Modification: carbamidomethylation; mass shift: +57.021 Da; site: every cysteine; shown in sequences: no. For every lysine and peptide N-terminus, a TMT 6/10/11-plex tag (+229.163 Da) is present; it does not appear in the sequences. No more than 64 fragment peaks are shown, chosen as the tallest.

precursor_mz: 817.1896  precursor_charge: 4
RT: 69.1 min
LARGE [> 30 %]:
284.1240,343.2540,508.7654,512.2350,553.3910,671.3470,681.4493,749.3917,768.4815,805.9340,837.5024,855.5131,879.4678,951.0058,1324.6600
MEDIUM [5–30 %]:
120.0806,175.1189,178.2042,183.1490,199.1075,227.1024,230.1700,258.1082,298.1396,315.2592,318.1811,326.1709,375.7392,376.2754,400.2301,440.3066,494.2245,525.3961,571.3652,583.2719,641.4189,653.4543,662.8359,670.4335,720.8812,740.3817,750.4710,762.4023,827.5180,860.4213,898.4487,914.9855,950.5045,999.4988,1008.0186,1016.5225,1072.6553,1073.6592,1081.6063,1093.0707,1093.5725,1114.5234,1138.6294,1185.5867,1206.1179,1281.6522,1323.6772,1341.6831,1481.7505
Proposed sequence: LPLQSSPEGLDAAFIGVPLDTGTSNRPGAR
Estimated probability: 99%
Competing matches: none
Elemental formula: C140[13C]4H234N39[15N]O46
Monoisotopic mass: 3264.7305 Da
Error: -0.4 ppm
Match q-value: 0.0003
Species: Mus musculus
Neutral mass: 3264.729 Da
Residues the ladder does not order: P7-E8, P18-D20, T21-R26, P27-A29
Peak identities: y(1)+ 175.12, y(4)+ 400.23, y(10)+ 1016.52, y(10)++ 508.77, y(13)+ 1341.68, y(13)++ 671.35, y(14)++ 720.88, y(15)++ 749.39, y(16)++ 805.93, y(17)++ 879.47, y(18)++ 914.99, y(19)++ 950.50, y(20)++ 1008.02, y(22)++ 1093.07, y(24)++ 1206.12, b(1)+ 343.25, b(2)+ 440.31, b(3)+ 553.39, b(4)+ 681.45, b(5)+ 768.48, b(6)+ 855.51, b(8)+ 1081.61, b(9)+ 1138.63, y(7)-NH3+ 740.38, y(9)-NH3+ 898.45, y(10)-NH3+ 999.50, y(11)-NH3+ 1114.52, y(13)-H2O+ 1323.68, y(13)-NH3+ 1324.66, y(13)-NH3++ 662.84, b(5)-H2O+ 750.47, b(6)-H2O+ 837.50, a(1)+ 315.26, a(3)+ 525.40, a(4)+ 653.45, a(6)+ 827.52, internal PE-CO 199.11, internal PE 227.10, internal DAA 258.11, internal PEG 284.12, internal FIG 318.18, internal PLD 326.17, internal PEGLD 512.24, internal PEGLDA 583.27, imm(F) 120.08, whole tag 230.17, y(19)++ iso1 951.01, y(22)++ iso1 1093.57

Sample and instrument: Source organism: Mus musculus. Recorded for this sample: run type: fraction series; material: liver; genotype: Hlcs floxed; time: 24 h fasted; tmt mix: eGFP-injected control and iCre-injected Hlcs liver knockout; fraction: 9. The protein sample was treated with trypsin for digestion. Precursors were fragmented using HCD; instrument: Orbitrap Fusion Lumos.